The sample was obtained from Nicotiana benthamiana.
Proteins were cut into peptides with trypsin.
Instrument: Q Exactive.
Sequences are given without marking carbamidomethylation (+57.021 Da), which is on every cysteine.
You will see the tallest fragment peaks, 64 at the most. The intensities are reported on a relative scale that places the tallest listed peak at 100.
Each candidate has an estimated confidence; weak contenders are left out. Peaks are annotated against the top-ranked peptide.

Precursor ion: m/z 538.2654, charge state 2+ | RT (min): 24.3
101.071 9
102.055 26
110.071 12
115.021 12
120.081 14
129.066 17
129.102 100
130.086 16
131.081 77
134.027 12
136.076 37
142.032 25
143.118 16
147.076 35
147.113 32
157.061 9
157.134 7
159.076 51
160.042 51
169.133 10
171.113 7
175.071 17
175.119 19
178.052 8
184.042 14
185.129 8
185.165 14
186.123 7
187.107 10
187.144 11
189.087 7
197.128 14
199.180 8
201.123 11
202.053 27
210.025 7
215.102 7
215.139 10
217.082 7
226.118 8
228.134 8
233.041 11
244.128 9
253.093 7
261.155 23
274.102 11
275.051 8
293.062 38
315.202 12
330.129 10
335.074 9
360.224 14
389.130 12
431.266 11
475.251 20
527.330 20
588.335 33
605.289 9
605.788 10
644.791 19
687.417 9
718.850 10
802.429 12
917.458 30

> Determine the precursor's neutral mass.
1074.516 Da, which is the difference m/z − 1.00728 multiplied by 2.

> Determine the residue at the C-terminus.
Lysine [K].

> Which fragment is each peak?
147.113	y1 +K
261.155	y2 +N
360.224	y3 +V
475.251	y4 +D
588.335	y5 +I
802.429	y7 +DV
917.458	y8 +D
159.076	b2 +SA
274.102	b3 +D
389.130	b4 +D
129.102	y1-18
130.086	y1-17
244.128	y2-17
131.081	a2
330.129	internal DDV

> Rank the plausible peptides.
SADDVIDVNK - very high

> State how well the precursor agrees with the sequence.
Calculated m/z 538.2669 implies an error of -2.9 ppm.

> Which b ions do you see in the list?
b2, b3 and b4.

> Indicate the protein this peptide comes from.
Protein disulfide-isomerase (PDI1, A0A9E7VCC7), residues 149 to 158.